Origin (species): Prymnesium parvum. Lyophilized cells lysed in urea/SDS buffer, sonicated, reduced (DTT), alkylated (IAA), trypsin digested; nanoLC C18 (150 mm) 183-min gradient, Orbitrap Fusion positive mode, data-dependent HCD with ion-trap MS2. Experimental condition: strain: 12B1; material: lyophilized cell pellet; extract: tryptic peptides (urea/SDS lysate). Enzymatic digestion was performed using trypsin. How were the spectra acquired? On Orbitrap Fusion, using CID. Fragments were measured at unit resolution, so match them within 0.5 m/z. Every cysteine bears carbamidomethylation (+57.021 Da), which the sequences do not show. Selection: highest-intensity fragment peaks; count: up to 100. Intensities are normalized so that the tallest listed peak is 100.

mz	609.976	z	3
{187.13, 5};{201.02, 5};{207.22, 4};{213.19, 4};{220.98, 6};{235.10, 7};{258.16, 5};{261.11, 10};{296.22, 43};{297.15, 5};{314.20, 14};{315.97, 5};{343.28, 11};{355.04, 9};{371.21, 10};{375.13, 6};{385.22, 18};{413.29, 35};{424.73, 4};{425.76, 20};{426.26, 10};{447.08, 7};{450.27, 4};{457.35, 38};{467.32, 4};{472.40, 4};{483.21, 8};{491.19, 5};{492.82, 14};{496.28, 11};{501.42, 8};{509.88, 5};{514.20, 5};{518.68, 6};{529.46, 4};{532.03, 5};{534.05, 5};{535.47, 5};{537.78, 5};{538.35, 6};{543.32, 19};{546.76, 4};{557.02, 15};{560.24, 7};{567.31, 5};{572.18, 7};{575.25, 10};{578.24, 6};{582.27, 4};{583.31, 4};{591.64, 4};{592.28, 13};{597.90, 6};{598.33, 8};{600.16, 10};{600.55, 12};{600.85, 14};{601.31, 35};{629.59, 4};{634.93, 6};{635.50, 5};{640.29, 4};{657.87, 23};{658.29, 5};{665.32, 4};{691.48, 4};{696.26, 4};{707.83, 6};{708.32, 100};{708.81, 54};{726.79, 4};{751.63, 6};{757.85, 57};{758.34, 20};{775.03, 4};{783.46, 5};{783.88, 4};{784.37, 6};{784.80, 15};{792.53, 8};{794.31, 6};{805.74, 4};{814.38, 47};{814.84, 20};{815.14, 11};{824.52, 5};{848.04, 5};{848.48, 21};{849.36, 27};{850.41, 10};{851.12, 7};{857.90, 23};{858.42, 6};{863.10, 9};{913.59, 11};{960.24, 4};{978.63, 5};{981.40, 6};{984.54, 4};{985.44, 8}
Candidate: LSLVTDYADPLDVHNR
How sure: near certain, 99%
Not ruled out: none close
Modifications: none
Molecular formula: C80H126N22O27
Calculated monoisotopic mass: 1826.9163 Da
Cleavages seen: 10 of 15
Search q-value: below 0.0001
What each peak is:
201.02: b2
296.22: b3-18
314.20: b3
413.29: b4
425.76: y7^2+
426.26: y3
496.28: b5-18
514.20: b5
600.55: y10^2+
601.31: a6
640.29: y5
657.87: y11^2+
708.32: y12^2+
757.85: y13^2+
792.53: b7
814.38: y14^2+
857.90: y15^2+